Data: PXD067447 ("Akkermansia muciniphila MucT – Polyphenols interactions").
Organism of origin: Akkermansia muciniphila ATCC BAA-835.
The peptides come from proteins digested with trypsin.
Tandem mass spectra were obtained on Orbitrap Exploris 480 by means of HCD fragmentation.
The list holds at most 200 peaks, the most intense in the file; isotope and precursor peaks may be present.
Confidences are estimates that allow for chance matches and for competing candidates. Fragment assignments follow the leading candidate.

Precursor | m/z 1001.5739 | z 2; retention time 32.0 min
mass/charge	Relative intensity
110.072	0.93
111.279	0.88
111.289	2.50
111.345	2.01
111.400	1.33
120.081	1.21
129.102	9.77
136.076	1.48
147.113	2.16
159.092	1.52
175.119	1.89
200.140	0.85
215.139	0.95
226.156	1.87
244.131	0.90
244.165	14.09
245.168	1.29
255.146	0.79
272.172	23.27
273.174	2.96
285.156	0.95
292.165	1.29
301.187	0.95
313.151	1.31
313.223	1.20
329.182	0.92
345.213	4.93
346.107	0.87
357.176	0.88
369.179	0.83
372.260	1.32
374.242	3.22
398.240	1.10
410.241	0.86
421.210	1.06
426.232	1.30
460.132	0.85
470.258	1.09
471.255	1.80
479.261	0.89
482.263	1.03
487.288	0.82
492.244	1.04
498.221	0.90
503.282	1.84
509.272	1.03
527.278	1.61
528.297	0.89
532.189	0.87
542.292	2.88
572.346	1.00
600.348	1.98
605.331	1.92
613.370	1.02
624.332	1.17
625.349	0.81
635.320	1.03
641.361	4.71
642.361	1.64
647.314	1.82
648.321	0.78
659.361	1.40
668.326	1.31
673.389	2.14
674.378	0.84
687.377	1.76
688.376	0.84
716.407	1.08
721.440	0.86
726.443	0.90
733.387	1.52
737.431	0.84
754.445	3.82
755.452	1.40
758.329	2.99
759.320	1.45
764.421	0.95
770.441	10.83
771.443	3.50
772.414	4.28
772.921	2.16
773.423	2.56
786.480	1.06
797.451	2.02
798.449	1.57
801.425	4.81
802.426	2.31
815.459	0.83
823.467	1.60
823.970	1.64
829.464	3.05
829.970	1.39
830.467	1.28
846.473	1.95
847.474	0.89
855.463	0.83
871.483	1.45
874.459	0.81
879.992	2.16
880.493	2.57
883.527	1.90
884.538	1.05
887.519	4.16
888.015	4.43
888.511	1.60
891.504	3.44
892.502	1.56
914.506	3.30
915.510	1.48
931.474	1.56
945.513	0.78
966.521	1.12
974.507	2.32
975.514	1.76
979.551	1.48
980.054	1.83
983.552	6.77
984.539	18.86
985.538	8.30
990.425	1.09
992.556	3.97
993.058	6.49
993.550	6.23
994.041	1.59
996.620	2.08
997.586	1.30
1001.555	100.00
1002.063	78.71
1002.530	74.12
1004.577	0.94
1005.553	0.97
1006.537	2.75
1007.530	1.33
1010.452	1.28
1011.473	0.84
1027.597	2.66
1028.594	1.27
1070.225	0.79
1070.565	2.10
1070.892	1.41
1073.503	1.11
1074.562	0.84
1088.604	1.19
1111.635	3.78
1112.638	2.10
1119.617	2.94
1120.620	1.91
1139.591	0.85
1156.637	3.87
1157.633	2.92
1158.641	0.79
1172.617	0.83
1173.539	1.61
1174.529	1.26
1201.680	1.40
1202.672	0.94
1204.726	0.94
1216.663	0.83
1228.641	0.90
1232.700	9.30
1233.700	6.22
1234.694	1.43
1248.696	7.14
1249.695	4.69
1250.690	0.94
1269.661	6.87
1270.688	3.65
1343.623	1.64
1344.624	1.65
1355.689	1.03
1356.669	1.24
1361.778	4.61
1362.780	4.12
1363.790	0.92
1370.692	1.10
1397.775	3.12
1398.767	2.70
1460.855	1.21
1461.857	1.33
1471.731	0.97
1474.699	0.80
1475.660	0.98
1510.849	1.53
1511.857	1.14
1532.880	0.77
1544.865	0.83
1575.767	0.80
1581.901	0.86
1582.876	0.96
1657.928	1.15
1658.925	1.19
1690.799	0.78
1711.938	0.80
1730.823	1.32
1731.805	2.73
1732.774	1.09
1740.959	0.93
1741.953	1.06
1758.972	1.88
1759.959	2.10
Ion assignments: imm(H) 110.072, y1-18 129.102, y1 147.113, y2-18 226.156, y2 244.165, y2 13C 245.168, internal NAV 285.156, internal PTN 313.151, internal TNI 329.182, y3 345.213, internal NAVL 398.240, internal LPTN 426.232, b4 471.255, internal LHDL 479.261, b5 542.292, y5 572.346, a6 613.370, b6-17 624.332, b6 641.361, b6 13C 642.361, y6 673.389, b7 754.445, b7 13C 755.452, y7 770.441, y7 13C 771.443, y15^2+ 823.467, y15^2+ 13C 823.970, b15^2+ 829.464, b15^2+ 13C 829.970, b15^2+ 13C2 830.467, b16-17^2+ 871.483, b16^2+ 879.992, b16^2+ 13C 880.493, y8 883.527, y8 13C 884.538, y16^2+ 887.519, y16^2+ 13C 888.015, y16^2+ 13C2 888.511, b8 891.504, b8 13C 892.502, parent-18^2+ 992.556, parent-17^2+ 993.058, b9 1006.537, y10 1111.635, y10 13C 1112.638, b10 1119.617, b10 13C 1120.620, b11 1232.700, b11 13C 1233.700, b11 13C2 1234.694, y11 1248.696, y11 13C 1249.695, y11 13C2 1250.690, y12 1361.778, y12 13C 1362.780, y12 13C2 1363.790, y13 1460.855, y13 13C 1461.857, b15 1657.928, b15 13C 1658.925, b16-18 1740.959, b16-18 13C 1741.953, b16 1758.972
Top candidate: LDKNAVLHDLLPTNITPK
Estimated confidence: 0.99
Modifications: none
Precursor error: +3.7 ppm
Matched intensity: 26%
Bond coverage: 15 of 17
Protein match: Transcription termination/antitermination protein NusA (nusA, B2UQQ4)
Protein positions: 88-105
Taxon: Akkermansia muciniphila
Precursor neutral mass: 2001.133 Da